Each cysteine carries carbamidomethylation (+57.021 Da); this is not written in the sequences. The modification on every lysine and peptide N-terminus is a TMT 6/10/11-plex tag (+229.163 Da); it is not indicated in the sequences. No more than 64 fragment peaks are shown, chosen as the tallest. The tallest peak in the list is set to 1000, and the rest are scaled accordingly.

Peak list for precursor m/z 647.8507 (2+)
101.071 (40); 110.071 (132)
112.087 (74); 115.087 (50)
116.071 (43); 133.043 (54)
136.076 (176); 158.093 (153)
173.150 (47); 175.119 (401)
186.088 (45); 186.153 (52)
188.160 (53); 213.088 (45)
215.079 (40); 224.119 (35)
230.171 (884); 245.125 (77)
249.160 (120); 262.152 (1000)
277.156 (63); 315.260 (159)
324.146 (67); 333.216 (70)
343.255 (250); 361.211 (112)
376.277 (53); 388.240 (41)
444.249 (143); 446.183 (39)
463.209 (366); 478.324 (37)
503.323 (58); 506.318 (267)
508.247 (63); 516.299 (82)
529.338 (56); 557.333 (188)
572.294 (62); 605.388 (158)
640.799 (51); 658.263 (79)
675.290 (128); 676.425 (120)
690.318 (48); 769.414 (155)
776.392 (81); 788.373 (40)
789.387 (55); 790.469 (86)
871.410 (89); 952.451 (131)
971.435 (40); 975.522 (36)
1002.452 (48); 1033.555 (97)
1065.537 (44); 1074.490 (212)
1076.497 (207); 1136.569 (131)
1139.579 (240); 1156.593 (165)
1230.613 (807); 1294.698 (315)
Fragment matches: y1 +R (175.12), y2 +S (262.15), y7 (690.32), y8 +V (789.39), y9 +Y (952.45), b1 +L (343.26), b2 +Y (506.32), b3 +V (605.39), b4 +A (676.43), b5 +N (790.47), b8 +AGD (1033.56), y1-NH3 (158.09), y2-NH3 (245.13), a1 (315.26), a2 (478.32), precursor (1294.70), imm(R-NH3) (112.09), imm(Y) (136.08), tag ion (230.17)
Candidate: LYVANAGDSR (confidence 99%)
Matched intensity: 48%
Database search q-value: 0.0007
Protein's organism: Homo sapiens
Precursor neutral mass: 1293.687 Da
Order not shown by the fragments: A6-D8

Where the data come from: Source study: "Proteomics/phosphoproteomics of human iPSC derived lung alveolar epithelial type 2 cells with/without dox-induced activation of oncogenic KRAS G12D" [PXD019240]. Species of origin: Homo sapiens. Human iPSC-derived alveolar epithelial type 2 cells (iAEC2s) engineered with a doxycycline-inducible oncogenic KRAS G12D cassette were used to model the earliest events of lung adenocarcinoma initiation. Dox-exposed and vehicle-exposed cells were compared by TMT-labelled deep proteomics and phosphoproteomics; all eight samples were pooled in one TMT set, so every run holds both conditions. Experimental condition: strain: iPSC line with NKX2-1 GFP and SFTPC tdTomato reporters; material: iPSC-derived alveolar epithelial type 2 cells; genotype: doxycycline-inducible KRAS G12D in AAVS1; extract: whole proteome; tmt mix: doxycycline vs vehicle. Proteins were digested with trypsin. Spectra from Q Exactive HF-X. Charge deconvolution was applied to those fragments whose charge was readable.